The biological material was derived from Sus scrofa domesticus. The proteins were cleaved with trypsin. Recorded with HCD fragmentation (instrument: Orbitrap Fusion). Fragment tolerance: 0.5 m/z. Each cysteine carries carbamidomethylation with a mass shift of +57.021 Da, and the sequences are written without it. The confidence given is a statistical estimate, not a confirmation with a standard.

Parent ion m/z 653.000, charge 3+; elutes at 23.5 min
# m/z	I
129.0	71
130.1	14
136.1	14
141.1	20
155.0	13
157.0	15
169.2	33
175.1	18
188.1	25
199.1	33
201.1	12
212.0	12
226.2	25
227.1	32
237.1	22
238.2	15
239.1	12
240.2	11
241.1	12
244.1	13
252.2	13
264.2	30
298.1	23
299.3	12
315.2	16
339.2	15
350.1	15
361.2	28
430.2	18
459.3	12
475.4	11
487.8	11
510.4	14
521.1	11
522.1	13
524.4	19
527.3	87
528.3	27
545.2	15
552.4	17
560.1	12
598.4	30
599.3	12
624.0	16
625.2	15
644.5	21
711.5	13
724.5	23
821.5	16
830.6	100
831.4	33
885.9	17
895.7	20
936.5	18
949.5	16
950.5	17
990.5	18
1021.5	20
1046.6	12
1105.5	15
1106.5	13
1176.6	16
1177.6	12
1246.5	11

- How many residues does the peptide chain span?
  Number of residues: 19.

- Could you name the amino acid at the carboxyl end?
  Arginine (R).

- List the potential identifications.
  APEPDRPEEPGALAPASPR (confidence 0.99)

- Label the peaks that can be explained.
  141.1 a2+, 169.2 b2+, 175.1 y1+, 264.2 y5++, 298.1 b3+, 430.2 y4+, 524.4 y11-H2O++, 527.3 y5+, 528.3 y5+ isotope, 560.1 b10++, 598.4 y6+, 599.3 y6+ isotope, 624.0 b12++, 711.5 y7+, 724.5 y14++, 821.5 y9-H2O+ or y16-H2O++, 830.6 y16++, 936.5 y10+, 1021.5 b9+, 1176.6 y12-H2O+, 1177.6 y12-H2O+ isotope

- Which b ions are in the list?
  b2, b3, b9, b10 and b12.

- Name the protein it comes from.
  Uncharacterized protein (A0A8D0ZJ17), residues 350 to 368; the same sequence is also encoded elsewhere (other genes: 8).

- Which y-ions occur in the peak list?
  y1, y4, y5, y6, y7, y10, y14 and y16.

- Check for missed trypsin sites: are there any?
  Zero missed sites.